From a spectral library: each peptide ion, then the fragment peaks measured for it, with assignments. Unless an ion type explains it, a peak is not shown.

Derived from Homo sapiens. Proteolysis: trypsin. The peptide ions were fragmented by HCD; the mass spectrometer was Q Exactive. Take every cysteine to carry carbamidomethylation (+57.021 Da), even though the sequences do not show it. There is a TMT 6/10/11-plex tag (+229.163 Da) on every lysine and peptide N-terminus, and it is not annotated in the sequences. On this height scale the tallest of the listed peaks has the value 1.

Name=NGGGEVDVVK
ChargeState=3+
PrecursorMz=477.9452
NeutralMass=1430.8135
| mass | Height | Ion |
| :-: | :-: | :-: |
| 159.076 | 0.02 | int GE-CO |
| 187.071 | 0.06 | int GE |
| 187.107 | 0.11 | int VD-CO |
| 215.102 | 0.08 | int VD |
| 230.170 | 0.50 | whole tag |
| 316.218 | 0.02 | a(1) |
| 344.213 | 0.11 | b(1) |
| 359.249 | 0.02 | y(1)-NH3 |
| 376.275 | 1.00 | y(1) |
| 401.234 | 0.06 | b(2) |
| 430.261 | 0.03 | a(3) |
| 458.255 | 0.16 | b(3) |
| 475.343 | 0.80 | y(2) |
| 515.276 | 0.23 | b(4) |
| 574.412 | 0.14 | y(3) |
| 616.324 | 0.30 | a(5) |
| 644.319 | 0.77 | b(5) |
| 689.438 | 0.11 | y(4) |
| 715.393 | 0.03 | a(6) |
| 743.389 | 0.06 | b(6) |
| 840.401 | 0.03 | b(7)-H2O |
| 841.392 | 0.02 | b(7)-NH3 |
| 858.414 | 0.59 | b(7) |
Match confidence: confident, 99%